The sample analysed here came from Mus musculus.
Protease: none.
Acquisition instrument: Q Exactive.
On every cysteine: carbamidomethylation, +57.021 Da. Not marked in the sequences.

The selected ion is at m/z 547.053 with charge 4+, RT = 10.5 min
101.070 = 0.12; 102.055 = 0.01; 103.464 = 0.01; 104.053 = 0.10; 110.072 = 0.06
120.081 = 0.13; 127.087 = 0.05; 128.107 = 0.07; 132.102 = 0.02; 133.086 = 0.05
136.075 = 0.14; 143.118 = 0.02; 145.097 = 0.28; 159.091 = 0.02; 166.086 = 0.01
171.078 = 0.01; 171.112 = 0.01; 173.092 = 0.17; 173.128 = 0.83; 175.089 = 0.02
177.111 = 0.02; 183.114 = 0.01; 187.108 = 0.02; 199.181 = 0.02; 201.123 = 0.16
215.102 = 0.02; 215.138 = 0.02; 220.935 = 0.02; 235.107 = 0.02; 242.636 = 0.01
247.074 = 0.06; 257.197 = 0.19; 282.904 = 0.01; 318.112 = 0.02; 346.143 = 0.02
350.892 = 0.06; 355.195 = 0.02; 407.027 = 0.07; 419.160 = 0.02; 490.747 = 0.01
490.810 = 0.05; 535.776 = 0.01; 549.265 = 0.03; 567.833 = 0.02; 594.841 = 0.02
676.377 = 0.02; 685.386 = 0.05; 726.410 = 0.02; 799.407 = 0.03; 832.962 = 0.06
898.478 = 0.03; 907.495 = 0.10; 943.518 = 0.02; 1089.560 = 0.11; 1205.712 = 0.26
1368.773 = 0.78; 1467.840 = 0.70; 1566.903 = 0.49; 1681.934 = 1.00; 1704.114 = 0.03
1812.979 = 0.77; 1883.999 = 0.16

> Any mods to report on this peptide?
Nope.

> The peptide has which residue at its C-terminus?
Tyrosine [Y].

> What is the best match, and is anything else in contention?
TVTAMDVVYALKRQGRTLY
Confidence: confident, 99%
Also possible: n/a

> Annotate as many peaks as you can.
567.833,y9 2+
1205.712,y10
1368.773,y11
1467.840,y12
1566.903,y13
1681.934,y14
1812.979,y15
1883.999,y16
201.123,b2
594.841,y10-NH3 2+
676.377,y11-NH3 2+
832.962,y14-NH3 2+
898.478,y15-NH3 2+
183.114,b2-H2O
355.195,b4-H2O
799.407,b8-H2O
173.128,a2
145.097,TA-CO internal
173.092,TA internal
187.108,DV-CO internal
215.102,DV internal
215.138,TL internal
235.107,YA internal
247.074,MD internal
318.112,AMD internal
346.143,MDV internal
419.160,TAMD internal
101.070,immonium Q
104.053,immonium M
136.075,immonium Y

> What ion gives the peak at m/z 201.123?
m/z: 201.123 | Ion: b2 | Description: the first 2 residues (TV), charge 1+

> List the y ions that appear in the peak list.
y9, y10, y11, y12, y13, y14, y15 and y16.

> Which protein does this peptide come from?
Histone H4 (H4c1, P62806), residues 81 to 99 (shared; other genes: 1).

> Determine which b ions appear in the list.
b2.